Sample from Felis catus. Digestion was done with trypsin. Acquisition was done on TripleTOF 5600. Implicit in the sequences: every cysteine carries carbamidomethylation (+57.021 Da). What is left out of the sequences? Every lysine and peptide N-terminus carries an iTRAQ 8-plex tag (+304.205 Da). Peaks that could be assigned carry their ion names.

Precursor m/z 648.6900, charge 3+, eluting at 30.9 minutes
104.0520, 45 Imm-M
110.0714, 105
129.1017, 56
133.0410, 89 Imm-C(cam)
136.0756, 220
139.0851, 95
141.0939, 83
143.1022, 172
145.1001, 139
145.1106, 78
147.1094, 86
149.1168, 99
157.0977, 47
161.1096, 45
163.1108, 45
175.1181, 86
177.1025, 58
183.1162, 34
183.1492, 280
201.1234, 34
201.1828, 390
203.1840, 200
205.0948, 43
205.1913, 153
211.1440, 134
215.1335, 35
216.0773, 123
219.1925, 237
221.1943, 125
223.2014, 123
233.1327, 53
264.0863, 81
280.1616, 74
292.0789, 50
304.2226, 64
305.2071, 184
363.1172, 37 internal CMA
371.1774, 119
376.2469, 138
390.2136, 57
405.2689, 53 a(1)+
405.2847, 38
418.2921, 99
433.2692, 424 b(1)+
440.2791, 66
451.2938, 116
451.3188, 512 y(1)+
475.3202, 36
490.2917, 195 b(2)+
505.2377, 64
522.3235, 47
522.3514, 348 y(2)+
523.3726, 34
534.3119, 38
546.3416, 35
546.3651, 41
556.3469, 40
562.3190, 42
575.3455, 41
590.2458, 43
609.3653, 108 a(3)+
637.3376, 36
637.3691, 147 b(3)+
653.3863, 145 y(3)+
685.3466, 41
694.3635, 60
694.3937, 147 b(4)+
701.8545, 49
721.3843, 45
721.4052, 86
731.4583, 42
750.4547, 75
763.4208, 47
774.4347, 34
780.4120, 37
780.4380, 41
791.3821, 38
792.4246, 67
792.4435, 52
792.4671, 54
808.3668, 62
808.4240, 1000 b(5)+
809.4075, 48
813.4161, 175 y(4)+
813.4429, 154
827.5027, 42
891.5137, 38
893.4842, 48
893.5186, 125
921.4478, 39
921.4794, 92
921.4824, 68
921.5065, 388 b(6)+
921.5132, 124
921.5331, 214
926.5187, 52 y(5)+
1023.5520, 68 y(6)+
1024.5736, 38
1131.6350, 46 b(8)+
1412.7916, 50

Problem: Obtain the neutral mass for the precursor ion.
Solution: Applying (m/z − 1.00728) × 3 yields 1943.048 Da.

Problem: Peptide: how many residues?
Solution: 12 amino acid residues.

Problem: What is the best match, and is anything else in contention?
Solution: QGFGNLPICMAK - 99%

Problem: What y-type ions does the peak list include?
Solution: y1, y2, y3, y4, y5 and y6.

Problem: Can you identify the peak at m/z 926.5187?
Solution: The identity of the m/z 926.5187 peak is y(5)+: the last 5 residues (ICMAK), charge 1+.